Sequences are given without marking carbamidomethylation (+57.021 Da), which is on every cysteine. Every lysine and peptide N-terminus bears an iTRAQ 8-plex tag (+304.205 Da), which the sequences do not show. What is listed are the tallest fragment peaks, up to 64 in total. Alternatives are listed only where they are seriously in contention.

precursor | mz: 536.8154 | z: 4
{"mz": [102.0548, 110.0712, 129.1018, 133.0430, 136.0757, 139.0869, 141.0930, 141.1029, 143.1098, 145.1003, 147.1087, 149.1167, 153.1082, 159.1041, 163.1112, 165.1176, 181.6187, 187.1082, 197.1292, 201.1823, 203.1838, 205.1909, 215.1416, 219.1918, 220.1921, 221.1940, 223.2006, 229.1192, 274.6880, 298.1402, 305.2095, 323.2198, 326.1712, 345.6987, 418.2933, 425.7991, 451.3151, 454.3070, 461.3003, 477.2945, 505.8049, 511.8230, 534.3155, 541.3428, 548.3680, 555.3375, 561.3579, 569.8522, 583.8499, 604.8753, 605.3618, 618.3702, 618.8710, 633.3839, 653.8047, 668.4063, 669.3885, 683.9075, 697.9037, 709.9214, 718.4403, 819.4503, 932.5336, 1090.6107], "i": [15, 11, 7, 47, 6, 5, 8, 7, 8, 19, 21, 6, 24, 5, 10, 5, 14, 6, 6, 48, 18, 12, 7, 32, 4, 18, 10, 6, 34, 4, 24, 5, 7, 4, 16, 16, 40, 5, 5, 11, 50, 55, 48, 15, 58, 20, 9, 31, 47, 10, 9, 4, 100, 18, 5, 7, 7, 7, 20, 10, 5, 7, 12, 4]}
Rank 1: IKGDVDVTCPK 0.99
Modified residues: only the fixed ones | Precursor mass error: -5.3 ppm | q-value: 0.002 | Protein's organism: Capra hircus | Precursor neutral mass: 2143.232 Da | Order taken from the database: T8-C9
Ion assignments: 451.3151 y1 | 548.3680 y2 | 274.6880 y2²⁺ | 418.2933 b1 | 425.7991 b2²⁺ | 454.3070 b3²⁺ | 511.8230 b4²⁺ | 561.3579 b5²⁺ | 618.8710 b6²⁺ | 668.4063 b7²⁺ | 709.9214 b8-H2O²⁺ | 133.0430 imm C(cam) | 305.2095 intact tag

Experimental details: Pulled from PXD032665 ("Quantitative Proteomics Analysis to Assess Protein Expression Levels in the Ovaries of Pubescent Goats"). Taxonomy: Capra hircus. Sample conditions: strain: Anhui white goat; material: ovary; itraq mix: prepubertal and pubertal ovaries. Peptides were produced with trypsin as the protease. Note that the instrument was Q Exactive HF.